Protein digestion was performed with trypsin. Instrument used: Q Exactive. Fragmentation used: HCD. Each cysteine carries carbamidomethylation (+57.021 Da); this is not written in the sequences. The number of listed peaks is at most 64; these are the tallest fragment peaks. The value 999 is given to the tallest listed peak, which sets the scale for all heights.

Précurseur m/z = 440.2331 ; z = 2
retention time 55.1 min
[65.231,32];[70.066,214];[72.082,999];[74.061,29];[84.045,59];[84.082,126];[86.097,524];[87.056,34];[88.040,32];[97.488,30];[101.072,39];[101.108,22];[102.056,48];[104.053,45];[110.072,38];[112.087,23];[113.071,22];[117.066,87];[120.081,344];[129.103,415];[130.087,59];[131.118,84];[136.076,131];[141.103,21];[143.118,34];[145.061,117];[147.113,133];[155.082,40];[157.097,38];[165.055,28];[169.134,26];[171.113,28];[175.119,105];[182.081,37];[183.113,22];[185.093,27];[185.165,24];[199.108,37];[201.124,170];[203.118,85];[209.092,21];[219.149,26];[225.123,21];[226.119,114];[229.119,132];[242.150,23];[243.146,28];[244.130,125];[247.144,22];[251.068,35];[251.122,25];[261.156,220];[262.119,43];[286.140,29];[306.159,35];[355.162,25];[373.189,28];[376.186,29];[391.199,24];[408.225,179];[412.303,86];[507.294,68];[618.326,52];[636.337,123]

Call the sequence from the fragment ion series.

Precursor m/z = 440.2331, charge = 2+, neutral mass = 878.452 Da.

y ions, from the C-terminus, starting at water plus a proton (19.018):
y1 147.113: +128.095 = K
y2 261.156: +114.043 = N
y3 408.225: +147.069 = F
y4 507.294: +99.069 = V
y5 636.337: +129.043 = E
From the final y ion to the whole peptide (MH+): 243.12 = a gap that may be D + K, or R + S (this step gives no order)

b series (read from the N-terminus; start 1.007, a proton):
b2 145.061: +144.054 = a gap that may be G + S (this step gives no order)
b3 244.130: +99.069 = V

The steps fix {144.054}VEVFNK, where a mass stands for residues that they leave open.

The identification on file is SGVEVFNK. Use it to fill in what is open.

- SG: calculated 144.053, observed 144.054
The peptide's calculated mass is 878.450 Da.

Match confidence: 0.99
Fragment annotation: y1 = 147.113 | y2 = 261.156 | y3 = 408.225 | y4 = 507.294 | y5 = 636.337 | b2 = 145.061 | b3 = 244.130 | y1-H2O = 129.103 | y1-NH3 = 130.087 | y2-H2O = 243.146 | y3-NH3 = 391.199 | y5-H2O = 618.326 | b3-H2O = 226.119 | b4-H2O = 355.162 | a2 = 117.066 | internal-GV = 157.097 | internal-VE-CO = 201.124 | internal-VF-CO = 219.149 | internal-VE = 229.119 | internal-VF = 247.144 | internal-FN = 262.119 | internal-GVE = 286.140 | internal-EVF = 376.186 | imm(V) = 72.082 | imm(E-H2O) = 84.045 | imm(K-NH3) = 84.082 | imm(N) = 87.056 | imm(K) = 101.108 | imm(E) = 102.056 | imm(F) = 120.081